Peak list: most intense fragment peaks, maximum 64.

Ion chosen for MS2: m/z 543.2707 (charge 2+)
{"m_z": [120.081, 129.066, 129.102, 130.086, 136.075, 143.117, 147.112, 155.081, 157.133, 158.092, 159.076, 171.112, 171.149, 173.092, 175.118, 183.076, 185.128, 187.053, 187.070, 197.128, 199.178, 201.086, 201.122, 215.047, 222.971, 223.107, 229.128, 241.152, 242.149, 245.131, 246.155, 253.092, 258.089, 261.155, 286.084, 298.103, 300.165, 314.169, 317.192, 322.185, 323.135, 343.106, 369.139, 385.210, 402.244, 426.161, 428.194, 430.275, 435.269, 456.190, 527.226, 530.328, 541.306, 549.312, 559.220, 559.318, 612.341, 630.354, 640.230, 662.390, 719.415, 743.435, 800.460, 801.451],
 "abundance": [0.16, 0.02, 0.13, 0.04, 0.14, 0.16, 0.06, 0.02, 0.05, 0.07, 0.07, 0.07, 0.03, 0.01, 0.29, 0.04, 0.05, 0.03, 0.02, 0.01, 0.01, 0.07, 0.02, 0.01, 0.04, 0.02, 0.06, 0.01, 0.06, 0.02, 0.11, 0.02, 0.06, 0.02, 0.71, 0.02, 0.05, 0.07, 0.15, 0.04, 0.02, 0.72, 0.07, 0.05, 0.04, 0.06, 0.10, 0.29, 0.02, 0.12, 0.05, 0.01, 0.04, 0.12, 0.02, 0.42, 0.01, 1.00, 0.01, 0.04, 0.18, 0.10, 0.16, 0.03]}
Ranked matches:
* ENPWEAALR (0.90)
Elemental formula: C48H72N14O15
Calculated monoisotopic mass: 1084.5302 Da
Intensity explained: 17%
Cleavages seen: 3 of 8
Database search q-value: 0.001
Protein match: Dematin actin binding protein (Dmtn, A0A2I3BRR1)
Species: Mus musculus
Residues whose order the peaks leave open: E1-W4, A6-L8
Annotation:
158.092 → y1-NH3
175.118 → y1
323.135 → b3-H2O
430.275 → y4
527.226 → b4
541.306 → y5-H2O
559.318 → y5

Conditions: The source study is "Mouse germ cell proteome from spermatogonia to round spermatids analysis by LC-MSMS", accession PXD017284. Sample origin: Mus musculus. The sample: material: male germ cells; fraction: fraction 3. The protein sample was treated with trypsin for digestion. Note that the data were acquired on Q Exactive HF with HCD fragmentation.